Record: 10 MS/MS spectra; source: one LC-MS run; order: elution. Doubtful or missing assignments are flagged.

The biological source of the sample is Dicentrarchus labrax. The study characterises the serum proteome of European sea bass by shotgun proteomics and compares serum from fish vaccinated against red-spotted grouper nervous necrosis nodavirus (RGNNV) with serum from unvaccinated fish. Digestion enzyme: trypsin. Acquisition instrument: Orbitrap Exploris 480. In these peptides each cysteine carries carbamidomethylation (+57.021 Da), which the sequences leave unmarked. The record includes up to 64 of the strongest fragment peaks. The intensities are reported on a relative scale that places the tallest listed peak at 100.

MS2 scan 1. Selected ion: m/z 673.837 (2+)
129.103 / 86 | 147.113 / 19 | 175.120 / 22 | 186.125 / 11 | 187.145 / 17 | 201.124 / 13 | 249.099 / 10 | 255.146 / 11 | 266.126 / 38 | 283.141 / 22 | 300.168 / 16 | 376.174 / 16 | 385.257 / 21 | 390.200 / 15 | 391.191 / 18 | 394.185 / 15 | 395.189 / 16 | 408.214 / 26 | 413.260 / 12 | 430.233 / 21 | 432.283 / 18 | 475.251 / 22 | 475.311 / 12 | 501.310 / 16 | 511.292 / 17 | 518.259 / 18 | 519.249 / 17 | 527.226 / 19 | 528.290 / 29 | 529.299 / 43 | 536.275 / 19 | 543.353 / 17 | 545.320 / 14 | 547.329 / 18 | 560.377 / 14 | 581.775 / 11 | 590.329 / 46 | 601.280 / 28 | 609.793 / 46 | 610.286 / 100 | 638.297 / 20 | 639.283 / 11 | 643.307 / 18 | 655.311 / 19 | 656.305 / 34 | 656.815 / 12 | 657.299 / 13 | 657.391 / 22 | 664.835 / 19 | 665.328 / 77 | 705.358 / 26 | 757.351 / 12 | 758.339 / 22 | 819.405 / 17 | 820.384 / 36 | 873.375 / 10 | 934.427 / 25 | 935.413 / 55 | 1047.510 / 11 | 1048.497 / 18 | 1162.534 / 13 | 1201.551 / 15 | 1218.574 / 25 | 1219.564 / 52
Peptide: KGNIDNDDRTAK (99%)
Monoisotopic mass: 1345.6586 Da | Species: Dicentrarchus labrax | Neutral mass: 1345.659 Da
Explained peaks: 129.103: y1-H2O, 665.328: prec-NH3++, 590.329: y5, 609.793: y11++, 601.280: y11-NH3++, 705.358: y6, 1218.574: y11, 934.427: y8, 283.141: b3-NH3, 664.835: prec-H2O++, 147.113: y1, 819.405: y7, 300.168: b3, 1201.551: y11-NH3, 201.124: y2-NH3, 757.351: b7, 1047.510: y9, 186.125: b2

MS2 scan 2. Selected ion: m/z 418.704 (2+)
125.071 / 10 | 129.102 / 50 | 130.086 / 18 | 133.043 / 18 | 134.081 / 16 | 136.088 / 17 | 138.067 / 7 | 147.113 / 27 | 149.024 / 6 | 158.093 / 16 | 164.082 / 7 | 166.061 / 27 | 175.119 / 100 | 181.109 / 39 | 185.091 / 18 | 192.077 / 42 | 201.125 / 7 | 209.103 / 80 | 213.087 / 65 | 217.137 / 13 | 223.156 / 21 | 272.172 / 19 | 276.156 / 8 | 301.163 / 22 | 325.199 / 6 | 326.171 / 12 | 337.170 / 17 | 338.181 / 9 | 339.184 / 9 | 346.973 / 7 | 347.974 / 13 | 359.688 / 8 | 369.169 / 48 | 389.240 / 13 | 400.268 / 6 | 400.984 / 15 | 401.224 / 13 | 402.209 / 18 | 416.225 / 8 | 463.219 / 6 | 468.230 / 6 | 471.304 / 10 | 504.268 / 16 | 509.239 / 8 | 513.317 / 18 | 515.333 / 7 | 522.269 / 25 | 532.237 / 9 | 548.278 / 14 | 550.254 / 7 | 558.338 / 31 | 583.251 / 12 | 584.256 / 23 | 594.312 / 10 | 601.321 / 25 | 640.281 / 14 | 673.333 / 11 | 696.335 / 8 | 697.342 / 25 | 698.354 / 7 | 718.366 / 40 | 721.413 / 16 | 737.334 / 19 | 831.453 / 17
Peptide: VPMM(+15.99)TNK (85%); none of these (15%)
Monoisotopic mass: 835.3932 Da | Species: Dicentrarchus labrax | Neutral mass: 835.393 Da
Explained peaks: 129.102: y1-H2O, 369.169: y6++, 147.113: y1, 737.334: y6, 130.086: y1-NH3, 337.170: y6-CH4SO++, 640.281: y5, 673.333: y6-CH4SO, 509.239: y4

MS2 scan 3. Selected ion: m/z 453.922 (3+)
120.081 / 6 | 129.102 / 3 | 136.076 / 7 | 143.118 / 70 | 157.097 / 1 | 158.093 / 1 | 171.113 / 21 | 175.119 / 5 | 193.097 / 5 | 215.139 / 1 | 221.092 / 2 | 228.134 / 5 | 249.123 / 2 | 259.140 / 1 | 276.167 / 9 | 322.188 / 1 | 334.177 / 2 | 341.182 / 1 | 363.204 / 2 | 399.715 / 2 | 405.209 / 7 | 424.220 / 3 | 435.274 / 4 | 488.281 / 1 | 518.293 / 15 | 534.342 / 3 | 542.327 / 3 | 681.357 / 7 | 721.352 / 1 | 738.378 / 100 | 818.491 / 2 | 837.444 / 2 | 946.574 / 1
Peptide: FEHKGQVVLFR (90%)
Monoisotopic mass: 1358.7459 Da | Species: Dicentrarchus labrax | Neutral mass: 1358.744 Da
Explained peaks: 120.081: imm. F, 175.119: y1, 435.274: y3, 542.327: y9++, 534.342: y4, 818.491: y7, 249.123: a2, 322.188: y2, 158.093: y1-NH3, 946.574: y8
Probable second peptide in the scan: AVGYLETR [z=2] - 171.113: b2, 228.134: b3, 276.167: y2, 405.209: y3, 518.293: y4, 681.357: y5, 738.378: y6, 837.444: y7

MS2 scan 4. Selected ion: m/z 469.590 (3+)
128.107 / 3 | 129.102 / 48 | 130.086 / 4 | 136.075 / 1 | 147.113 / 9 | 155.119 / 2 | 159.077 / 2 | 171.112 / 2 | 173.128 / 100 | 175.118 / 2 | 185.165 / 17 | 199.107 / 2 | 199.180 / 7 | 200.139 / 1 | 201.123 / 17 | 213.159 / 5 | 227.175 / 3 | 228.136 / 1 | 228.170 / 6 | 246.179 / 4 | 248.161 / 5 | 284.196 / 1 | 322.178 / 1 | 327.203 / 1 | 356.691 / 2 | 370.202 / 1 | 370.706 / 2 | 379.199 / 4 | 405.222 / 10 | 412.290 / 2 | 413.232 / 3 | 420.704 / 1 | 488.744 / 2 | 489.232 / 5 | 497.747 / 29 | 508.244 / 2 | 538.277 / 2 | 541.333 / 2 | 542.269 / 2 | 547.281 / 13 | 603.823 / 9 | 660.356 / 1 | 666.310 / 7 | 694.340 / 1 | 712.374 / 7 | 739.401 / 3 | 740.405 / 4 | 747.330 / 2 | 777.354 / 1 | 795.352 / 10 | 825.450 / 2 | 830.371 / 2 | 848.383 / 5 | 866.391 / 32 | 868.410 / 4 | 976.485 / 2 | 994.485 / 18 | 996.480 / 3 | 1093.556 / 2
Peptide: SLIVKAEGTEMTK (99%)
Monoisotopic mass: 1405.7487 Da | Neutral mass: 1405.748 Da
Explained peaks: 173.128: a2, 129.102: y1-H2O, 866.391: y8, 497.747: y9++, 994.485: y9, 185.165: int IV-CO, 201.123: b2, 547.281: y10++, 795.352: y7, 603.823: y11++, 147.113: y1, 666.310: y6, 199.180: int LI-CO, 228.170: int VK, 489.232: y9-NH3++, 248.161: y2, 213.159: int IV, 848.383: y8-H2O, 130.086: y1-NH3, 379.199: y3, 227.175: int LI, 1093.556: y10, 976.485: y9-H2O, 508.244: y4, 412.290: int IVKA, 488.744: y9-H2O++, 538.277: y10-H2O++, 159.077: int GT, 200.139: int KA

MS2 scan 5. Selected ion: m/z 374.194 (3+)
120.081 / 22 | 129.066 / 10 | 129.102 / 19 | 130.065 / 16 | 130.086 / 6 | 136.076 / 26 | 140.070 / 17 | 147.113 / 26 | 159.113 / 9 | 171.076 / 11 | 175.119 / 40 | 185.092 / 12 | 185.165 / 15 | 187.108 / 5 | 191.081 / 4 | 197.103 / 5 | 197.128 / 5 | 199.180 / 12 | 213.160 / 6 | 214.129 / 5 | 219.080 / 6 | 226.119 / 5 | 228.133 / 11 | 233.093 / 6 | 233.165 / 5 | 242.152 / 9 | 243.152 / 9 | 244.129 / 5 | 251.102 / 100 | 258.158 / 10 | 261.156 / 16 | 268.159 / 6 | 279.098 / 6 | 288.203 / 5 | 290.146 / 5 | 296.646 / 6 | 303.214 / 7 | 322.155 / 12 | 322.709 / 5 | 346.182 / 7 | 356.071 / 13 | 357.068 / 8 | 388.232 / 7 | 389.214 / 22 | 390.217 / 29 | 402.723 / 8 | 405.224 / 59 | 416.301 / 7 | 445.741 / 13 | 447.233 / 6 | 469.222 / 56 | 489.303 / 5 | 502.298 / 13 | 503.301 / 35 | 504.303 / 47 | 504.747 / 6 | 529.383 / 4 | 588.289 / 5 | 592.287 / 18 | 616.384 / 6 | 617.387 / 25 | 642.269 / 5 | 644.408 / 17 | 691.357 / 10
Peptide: ETDMDIIRK (90%)
Monoisotopic mass: 1119.5594 Da | Species: Dicentrarchus labrax | Neutral mass: 1119.560 Da
Explained peaks: 147.113: y1, 129.102: y1-H2O, 644.408: y5, 445.741: y7++, 388.232: y6++, 303.214: y2, 416.301: y3, 130.086: y1-NH3, 322.709: y5++, 529.383: y4

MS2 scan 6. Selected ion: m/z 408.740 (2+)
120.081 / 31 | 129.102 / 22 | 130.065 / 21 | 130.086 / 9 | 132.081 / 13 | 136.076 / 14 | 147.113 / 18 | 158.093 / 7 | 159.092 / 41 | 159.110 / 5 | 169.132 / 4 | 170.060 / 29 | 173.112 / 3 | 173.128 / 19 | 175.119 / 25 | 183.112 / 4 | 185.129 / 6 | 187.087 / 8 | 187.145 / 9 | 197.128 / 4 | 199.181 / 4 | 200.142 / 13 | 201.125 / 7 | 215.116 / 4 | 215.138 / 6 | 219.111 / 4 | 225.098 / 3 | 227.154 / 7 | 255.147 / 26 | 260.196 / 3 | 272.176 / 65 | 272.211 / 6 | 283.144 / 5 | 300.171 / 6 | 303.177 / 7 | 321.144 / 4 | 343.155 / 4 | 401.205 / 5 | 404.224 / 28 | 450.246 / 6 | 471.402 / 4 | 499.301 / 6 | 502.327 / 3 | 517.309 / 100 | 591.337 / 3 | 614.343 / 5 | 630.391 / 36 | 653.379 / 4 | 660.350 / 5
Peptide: WILTAGR (99%)
Monoisotopic mass: 815.4654 Da | Species: Dicentrarchus labrax | Neutral mass: 815.465 Da
Explained peaks: 517.309: y5, 272.176: a2, 159.092: imm. W, 630.391: y6, 404.224: y4, 175.119: y1, 187.145: int LT-CO, 303.177: y3, 158.093: y1-NH3, 499.301: y5-H2O, 215.138: int LT, 300.171: b2, 197.128: int LT-H2O, 215.116: y2-NH3

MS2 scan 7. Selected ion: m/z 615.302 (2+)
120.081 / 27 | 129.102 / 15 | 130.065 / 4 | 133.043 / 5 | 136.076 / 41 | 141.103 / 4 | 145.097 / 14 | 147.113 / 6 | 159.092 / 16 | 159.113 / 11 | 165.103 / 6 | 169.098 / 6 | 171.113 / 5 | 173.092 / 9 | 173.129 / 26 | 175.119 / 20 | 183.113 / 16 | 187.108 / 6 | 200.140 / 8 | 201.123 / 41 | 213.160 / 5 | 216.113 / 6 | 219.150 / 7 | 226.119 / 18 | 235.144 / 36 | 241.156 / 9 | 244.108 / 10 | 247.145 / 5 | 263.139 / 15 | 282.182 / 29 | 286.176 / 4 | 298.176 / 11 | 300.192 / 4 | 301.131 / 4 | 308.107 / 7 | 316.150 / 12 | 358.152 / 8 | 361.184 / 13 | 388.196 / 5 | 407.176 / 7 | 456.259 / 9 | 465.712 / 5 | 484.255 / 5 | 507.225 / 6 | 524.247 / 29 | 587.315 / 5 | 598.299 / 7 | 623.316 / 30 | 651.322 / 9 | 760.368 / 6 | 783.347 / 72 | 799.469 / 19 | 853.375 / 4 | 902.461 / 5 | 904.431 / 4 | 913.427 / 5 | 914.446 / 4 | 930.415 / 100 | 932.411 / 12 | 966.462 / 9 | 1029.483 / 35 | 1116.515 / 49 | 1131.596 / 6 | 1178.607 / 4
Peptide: ISVFCVYGER (99%)
Monoisotopic mass: 1228.5910 Da | Species: Dicentrarchus labrax | Neutral mass: 1228.589 Da
Explained peaks: 930.415: y7, 783.347: y6, 1116.515: y9, 136.076: imm. Y, 201.123: b2, 235.144: int VY-CO, 1029.483: y8, 623.316: y5, 524.247: y4, 282.182: b3-H2O, 120.081: imm. F, 173.129: a2, 175.119: y1, 183.113: b2-H2O, 263.139: int VY, 361.184: y3, 159.113: int SV-CO, 407.176: int VFC, 219.150: int VF-CO, 308.107: int FC, 187.108: int SV, 169.098: int SV-H2O, 507.225: y4-NH3, 133.043: imm. C(cam), 247.145: int VF, 465.712: y7++, 300.192: b3

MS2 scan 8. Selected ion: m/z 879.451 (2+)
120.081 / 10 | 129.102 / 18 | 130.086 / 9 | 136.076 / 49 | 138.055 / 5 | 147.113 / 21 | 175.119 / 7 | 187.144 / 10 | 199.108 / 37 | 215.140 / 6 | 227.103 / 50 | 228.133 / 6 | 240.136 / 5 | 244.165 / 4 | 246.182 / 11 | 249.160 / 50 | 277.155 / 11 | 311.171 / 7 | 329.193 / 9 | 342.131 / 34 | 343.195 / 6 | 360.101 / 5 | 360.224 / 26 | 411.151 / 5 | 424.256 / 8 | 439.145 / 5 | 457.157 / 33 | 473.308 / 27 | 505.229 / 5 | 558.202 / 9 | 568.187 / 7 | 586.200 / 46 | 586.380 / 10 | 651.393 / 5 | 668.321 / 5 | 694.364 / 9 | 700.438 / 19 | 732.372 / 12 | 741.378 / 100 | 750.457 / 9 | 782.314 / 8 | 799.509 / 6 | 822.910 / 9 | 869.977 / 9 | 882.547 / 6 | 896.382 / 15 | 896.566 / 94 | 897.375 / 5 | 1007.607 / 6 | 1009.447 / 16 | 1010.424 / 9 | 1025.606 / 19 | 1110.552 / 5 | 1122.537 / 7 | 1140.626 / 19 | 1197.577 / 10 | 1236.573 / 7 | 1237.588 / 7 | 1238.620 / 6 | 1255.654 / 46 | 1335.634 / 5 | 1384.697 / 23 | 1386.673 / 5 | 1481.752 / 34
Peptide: LYPEDDEPVNILNVK (99%)
Monoisotopic mass: 1756.8883 Da | Species: Dicentrarchus labrax | Neutral mass: 1756.887 Da
Explained peaks: 741.378: y13++, 896.566: y8, 249.160: a2, 227.103: int PE, 136.076: imm. Y, 1255.654: y11, 586.200: int PEDDE, 199.108: int PE-CO, 342.131: int PED, 1481.752: y13, 457.157: int PEDD, 473.308: y4, 360.224: y3, 1384.697: y12, 147.113: y1, 700.438: y6, 1025.606: y9, 1140.626: y10, 129.102: y1-H2O, 732.372: y13-H2O++, 277.155: b2, 246.182: y2, 130.086: y1-NH3, 822.910: y14++, 424.256: int PVNI, 311.171: int PVN, 228.133: int NI, 1238.620: y11-NH3, 799.509: y7, 343.195: y3-NH3

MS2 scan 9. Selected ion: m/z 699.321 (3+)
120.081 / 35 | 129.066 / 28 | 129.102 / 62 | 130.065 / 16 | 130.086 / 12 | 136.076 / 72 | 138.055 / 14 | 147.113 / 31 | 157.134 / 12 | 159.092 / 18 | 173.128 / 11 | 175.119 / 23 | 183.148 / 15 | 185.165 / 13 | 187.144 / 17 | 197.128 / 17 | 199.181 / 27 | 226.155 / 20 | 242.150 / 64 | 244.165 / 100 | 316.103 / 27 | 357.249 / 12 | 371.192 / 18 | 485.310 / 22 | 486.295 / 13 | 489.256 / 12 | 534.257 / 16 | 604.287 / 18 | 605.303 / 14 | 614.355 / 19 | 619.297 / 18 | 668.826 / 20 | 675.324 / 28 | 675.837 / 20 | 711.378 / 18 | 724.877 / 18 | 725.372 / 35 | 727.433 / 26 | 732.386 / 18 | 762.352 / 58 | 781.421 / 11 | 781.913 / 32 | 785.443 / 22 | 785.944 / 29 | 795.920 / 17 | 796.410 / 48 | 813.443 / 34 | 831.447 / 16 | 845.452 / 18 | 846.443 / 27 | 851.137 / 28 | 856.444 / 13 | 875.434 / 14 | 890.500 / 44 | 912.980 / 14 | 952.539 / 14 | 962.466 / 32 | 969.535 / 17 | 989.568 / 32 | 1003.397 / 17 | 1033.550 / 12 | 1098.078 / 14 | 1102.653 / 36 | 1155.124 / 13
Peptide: DGHYSWSSTLSLSADQWR (70%); DGHYSWSSTLSISADQWR (20%)
Neutral mass: 2094.941 Da
Explained peaks for the leading candidate: 136.076: imm. Y, 762.352: y6, 962.466: y8, 675.324: y5, 175.119: y1, 675.837: y12++, 604.287: y4, 159.092: imm. W, 1003.397: b9-H2O, 875.434: y7, 489.256: y3

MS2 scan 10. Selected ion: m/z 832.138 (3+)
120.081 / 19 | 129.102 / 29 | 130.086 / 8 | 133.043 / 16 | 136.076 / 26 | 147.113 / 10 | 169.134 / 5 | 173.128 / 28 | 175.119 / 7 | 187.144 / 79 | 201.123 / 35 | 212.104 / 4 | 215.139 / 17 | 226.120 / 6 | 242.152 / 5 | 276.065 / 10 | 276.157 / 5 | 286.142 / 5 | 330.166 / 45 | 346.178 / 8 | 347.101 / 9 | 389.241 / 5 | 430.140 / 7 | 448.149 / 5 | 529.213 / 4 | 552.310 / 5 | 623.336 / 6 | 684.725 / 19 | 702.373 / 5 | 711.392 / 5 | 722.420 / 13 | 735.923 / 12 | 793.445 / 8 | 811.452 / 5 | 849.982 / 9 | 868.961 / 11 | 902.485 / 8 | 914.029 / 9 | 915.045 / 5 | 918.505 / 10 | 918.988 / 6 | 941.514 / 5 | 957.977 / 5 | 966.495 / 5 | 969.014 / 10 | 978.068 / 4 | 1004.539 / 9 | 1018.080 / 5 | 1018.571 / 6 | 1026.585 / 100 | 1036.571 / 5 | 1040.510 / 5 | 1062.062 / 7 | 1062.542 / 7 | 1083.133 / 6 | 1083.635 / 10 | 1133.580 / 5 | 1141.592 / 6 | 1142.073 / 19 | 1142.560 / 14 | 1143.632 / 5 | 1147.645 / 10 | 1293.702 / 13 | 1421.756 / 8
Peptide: SLEIPQKLDAARDLVNLVLSSGR (90%)
Monoisotopic mass: 2493.3915 Da | Species: Dicentrarchus labrax | Neutral mass: 2493.392 Da
Explained peaks: 1026.585: y19++, 330.166: b3, 201.123: b2, 173.128: a2, 722.420: y20+++, 735.923: y14++, 1147.645: y21++, 1083.635: y20++ iso1, 914.029: y17++, 849.982: y16++, 793.445: y15++, 175.119: y1, 1083.133: y20++, 1018.080: y19-NH3++, 978.068: y18++